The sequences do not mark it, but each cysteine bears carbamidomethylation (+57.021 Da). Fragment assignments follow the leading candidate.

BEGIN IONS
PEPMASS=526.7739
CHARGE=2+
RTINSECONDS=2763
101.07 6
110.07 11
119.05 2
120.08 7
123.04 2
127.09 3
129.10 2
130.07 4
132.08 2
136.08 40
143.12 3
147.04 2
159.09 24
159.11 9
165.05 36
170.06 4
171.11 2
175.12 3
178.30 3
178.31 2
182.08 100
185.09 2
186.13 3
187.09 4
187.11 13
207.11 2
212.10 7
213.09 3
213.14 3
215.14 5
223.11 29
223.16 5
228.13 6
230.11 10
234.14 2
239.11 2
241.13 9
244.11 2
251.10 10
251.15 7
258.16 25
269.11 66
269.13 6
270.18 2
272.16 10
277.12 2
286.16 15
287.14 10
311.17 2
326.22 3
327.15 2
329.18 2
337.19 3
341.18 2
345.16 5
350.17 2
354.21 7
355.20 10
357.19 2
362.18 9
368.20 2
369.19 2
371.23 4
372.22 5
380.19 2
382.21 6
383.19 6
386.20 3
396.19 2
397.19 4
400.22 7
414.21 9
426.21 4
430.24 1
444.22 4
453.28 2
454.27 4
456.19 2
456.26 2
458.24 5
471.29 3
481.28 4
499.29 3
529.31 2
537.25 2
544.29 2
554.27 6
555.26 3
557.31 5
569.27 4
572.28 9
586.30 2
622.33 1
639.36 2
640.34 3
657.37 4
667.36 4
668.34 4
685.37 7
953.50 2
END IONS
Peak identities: [(182.08, "y1 +Y"), (269.11, "y2 +S"), (286.16, "b2 +WV"), (414.21, "b3 +Q"), (572.28, "b5 +TG"), (685.37, "b6 +I"), (251.10, "y2-18"), (350.17, "y3-18"), (397.19, "b3-17"), (554.27, "b5-18"), (555.26, "b5-17"), (667.36, "b6-18"), (668.34, "b6-17"), (258.16, "a2"), (544.29, "a5"), (657.37, "a6"), (143.12, "int GI-28"), (159.11, "int VS-28"), (171.11, "int GI"), (187.11, "int VS"), (212.10, "int QT-18"), (228.13, "int VQ"), (230.11, "int QT"), (269.13, "int QTG-18"), (270.18, "int GIV"), (272.16, "int TGI"), (287.14, "int QTG"), (311.17, "int VQT-18"), (329.18, "int VQT"), (371.23, "int TGIV"), (386.20, "int VQTG"), (400.22, "int QTGI"), (101.07, "imm(Q)"), (136.08, "imm(Y)"), (159.09, "imm(W)")]
Shortlist:
- WVQTGIVSY | near certain, 99%
Molecular formula: C50H73N11O14
Calculated monoisotopic mass: 1051.5338 Da
Matched intensity: 60%
Backbone bonds with an ion: 6 of 8
Precursor neutral mass: 1051.533 Da

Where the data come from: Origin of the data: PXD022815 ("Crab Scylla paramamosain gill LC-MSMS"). Sample from Scylla paramamosain. Cleavage enzyme: trypsin. Measured on Orbitrap Fusion Lumos (HCD).